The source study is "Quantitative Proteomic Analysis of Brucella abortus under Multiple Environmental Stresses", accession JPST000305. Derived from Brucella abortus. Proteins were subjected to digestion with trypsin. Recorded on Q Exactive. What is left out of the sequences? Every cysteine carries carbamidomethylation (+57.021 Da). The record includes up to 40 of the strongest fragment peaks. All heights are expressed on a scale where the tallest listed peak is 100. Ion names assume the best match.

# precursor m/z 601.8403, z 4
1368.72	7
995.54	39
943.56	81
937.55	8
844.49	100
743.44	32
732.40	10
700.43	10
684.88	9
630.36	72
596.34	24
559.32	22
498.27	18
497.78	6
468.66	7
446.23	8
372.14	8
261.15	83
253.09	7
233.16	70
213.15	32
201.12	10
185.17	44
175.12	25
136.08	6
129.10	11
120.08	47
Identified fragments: 995.54 is y8 | 498.27 is y8++ | 1368.72 is y11 +PYL | 684.88 is y11++ | 937.55 is b9 | 129.10 is y1-H2O | 185.17 is a2 | 136.08 is immonium Y
Candidate peptides:
1. VIVEPGKDVVPYLPLHELMQK, 0.60
2. another sequence or form, 0.40
Precursor neutral mass: 2403.332 Da